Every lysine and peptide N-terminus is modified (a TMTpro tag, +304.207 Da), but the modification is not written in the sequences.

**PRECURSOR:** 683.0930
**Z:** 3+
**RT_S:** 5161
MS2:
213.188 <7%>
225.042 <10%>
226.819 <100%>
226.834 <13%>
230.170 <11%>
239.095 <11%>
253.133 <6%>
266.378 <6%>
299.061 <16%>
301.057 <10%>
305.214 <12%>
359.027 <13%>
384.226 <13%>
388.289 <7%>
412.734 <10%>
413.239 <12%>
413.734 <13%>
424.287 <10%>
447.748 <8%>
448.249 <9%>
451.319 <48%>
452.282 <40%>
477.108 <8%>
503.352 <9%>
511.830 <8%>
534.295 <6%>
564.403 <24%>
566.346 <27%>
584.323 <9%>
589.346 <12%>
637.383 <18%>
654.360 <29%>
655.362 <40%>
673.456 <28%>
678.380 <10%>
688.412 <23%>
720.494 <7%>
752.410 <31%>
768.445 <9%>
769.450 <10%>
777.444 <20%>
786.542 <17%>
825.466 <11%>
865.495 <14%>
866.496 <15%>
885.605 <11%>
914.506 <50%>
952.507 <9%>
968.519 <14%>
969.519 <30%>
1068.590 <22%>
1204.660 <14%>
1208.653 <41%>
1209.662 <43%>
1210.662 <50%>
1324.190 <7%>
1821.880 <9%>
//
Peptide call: VVLGLVTPDEGVIK - 90%
Calculated monoisotopic mass: 2046.2586 Da
Error: -0.7 ppm
Backbone bonds with an ion: 7 of 13
Precursor neutral mass: 2046.257 Da
Order taken from the database: V1-V2, L3-G4, T7-E10, G11-V12
Assignments:
451.319	y1
673.456	b4
564.403	y2
786.542	b5
305.214	intact tag
885.605	b6
503.352	b2
720.494	y4
Looks chimeric with: FMALGSGVIIDADK/3 at m/z 682.39, with y2 566.346, y3 637.383, b3 654.360, y4 752.410, y5 865.495, b7 968.519

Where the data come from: Cleavage enzyme: trypsin. Tandem mass spectra were obtained on Orbitrap Fusion Lumos.